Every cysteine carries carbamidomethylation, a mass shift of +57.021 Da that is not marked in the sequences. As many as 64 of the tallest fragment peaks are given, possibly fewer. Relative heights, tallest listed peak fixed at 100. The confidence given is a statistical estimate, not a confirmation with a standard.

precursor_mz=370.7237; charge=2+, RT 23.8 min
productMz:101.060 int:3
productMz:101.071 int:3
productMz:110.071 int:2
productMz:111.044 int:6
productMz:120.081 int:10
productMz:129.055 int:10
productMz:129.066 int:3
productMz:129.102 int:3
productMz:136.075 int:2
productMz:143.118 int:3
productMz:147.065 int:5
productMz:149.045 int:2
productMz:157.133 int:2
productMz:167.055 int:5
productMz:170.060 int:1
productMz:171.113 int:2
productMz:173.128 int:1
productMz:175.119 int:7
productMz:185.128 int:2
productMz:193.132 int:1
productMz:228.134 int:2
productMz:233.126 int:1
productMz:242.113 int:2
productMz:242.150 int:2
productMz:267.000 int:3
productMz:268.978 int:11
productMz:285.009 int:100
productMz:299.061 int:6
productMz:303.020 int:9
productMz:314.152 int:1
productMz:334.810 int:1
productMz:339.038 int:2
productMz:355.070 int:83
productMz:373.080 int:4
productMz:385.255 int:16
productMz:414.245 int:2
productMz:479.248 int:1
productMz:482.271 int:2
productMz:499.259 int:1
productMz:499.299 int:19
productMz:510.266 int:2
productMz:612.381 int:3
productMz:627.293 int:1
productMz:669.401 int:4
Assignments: a2 (101.071) | b2 (129.066) | y1 (175.119) | b3 (242.150) | y3 (385.255) | y4-NH3 (482.271) | y4 (499.299) | y5 (612.381) | y6 (669.401)
Call: AGINPLR
Estimated confidence: almost certain
Theoretical neutral mass: 739.4341 Da | Mass error: -1.7 ppm | Explained intensity: 16% | Source protein: Histidine--tRNA ligase (hisS, P9WFV5)

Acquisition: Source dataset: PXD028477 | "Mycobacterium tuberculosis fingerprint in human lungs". The study's record names Homo sapiens and Mycobacterium tuberculosis H37Rv. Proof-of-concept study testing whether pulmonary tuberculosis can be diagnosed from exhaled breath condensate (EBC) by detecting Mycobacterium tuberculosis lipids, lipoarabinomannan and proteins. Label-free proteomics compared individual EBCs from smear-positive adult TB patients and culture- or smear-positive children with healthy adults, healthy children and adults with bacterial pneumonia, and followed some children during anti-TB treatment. The enzyme used for digestion was trypsin. Note that the instrument was Q Exactive HF-X.